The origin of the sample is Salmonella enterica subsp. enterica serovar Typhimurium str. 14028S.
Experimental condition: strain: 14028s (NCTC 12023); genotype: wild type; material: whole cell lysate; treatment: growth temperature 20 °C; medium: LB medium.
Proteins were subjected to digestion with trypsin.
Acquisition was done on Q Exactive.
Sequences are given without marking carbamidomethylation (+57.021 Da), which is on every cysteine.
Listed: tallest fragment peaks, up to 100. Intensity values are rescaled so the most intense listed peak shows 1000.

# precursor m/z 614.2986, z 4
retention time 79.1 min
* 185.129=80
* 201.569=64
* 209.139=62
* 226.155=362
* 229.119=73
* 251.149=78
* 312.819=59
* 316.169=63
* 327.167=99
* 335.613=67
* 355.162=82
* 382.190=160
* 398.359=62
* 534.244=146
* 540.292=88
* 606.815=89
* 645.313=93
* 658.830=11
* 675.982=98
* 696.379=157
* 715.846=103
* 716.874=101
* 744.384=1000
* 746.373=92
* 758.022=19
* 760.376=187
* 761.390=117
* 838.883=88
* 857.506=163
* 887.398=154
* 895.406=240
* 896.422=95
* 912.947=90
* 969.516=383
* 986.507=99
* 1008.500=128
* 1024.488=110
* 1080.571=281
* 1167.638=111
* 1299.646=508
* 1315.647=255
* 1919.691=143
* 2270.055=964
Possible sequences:
* ALM(ox)IHVGGDNMSDQPKPLGGGGMR (60%)
* ALMIHVGGDNM(ox)SDQPKPLGGGGMR (25%)
* ALMIH(ox)VGGDNMSDQPKPLGGGGMR (5%)
The doubt is over which residue is modified.
Measured neutral mass: 2453.165 Da
Peaks accounted for under the best match: 185.129: b2 | 226.155: int. PK | 251.149: int. IH | 534.244: y6 | 606.815: y12++ | 715.846: y14++ | 744.384: y8 | 887.398: y18++ | 895.406: b17-H2O++ | 969.516: y10 | 1024.488: b10 | 1080.571: y11-NH3 | 1299.646: y13 | 2270.055: y22